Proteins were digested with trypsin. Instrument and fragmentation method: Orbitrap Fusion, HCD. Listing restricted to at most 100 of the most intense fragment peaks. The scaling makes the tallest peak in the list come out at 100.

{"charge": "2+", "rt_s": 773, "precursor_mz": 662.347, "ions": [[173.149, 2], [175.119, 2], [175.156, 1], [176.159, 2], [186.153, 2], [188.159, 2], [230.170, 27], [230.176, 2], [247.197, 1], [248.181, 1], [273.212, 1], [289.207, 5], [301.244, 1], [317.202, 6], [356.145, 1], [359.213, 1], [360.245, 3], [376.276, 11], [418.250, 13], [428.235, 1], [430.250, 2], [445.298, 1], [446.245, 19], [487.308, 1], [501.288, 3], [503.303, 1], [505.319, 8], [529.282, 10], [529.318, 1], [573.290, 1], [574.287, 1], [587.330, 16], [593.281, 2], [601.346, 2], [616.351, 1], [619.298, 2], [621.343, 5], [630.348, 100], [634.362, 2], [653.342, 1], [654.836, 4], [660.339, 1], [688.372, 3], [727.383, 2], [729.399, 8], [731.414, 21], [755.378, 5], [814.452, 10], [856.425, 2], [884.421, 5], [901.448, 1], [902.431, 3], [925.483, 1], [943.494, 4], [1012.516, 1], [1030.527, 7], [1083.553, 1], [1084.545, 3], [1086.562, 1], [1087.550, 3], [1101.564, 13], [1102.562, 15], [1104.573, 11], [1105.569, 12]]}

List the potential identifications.
(+229.16)-SEM(+15.99)PEEK(+229.16)
P(correct): 99%

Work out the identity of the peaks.
parent-CH4SO^2 at 630.348; tag ion at 230.170; y4 at 731.414; b2 at 446.245; a2 at 418.250; y1 at 376.276; y5-CH4SO at 814.452; b3-CH4SO at 529.282; y2 at 505.319; b1 at 317.202; b6-CH4SO at 884.421; a1 at 289.207; b5-CH4SO at 755.378; y6-CH4SO at 943.494; y3 at 634.362; b3 at 593.281; b2-H2O at 428.235; parent-H2O^2 at 653.342; PEE internal at 356.145; y3-H2O at 616.351; y2-H2O at 487.308

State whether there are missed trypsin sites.
The peptide contains none.

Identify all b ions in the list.
b1, b2 and b3.

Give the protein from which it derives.
Plasma membrane calcium-transporting ATPase 4 (Atp2b4, Q64542), residues 555 to 561; number of other genes with the same peptide: 1.